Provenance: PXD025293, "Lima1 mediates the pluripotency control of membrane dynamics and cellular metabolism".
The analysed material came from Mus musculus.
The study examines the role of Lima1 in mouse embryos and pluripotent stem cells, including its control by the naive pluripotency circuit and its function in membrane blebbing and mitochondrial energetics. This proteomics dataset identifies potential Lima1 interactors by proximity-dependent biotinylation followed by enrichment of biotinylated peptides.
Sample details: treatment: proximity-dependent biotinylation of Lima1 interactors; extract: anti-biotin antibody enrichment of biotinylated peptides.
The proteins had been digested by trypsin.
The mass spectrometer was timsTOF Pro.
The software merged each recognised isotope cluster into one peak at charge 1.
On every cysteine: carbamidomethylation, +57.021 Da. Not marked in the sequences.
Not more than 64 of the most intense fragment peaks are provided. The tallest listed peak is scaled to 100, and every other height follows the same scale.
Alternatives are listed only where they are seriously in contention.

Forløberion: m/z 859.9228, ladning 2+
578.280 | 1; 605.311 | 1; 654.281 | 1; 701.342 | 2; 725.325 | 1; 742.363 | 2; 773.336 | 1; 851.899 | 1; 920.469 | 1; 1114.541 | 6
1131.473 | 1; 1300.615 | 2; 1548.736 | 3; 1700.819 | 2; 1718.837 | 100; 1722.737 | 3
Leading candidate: AVFTWHGCSLQLSGR 90%
Theoretical neutral mass: 1717.8359 Da | Matched intensity: 91% | Cleavages seen: 6 of 14 | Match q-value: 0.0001
Labelled peaks:
605.31: b5
701.34: y12++
742.36: b6
920.47: y8
1114.54: y10
1300.62: y11
1548.74: y13
1718.84: prec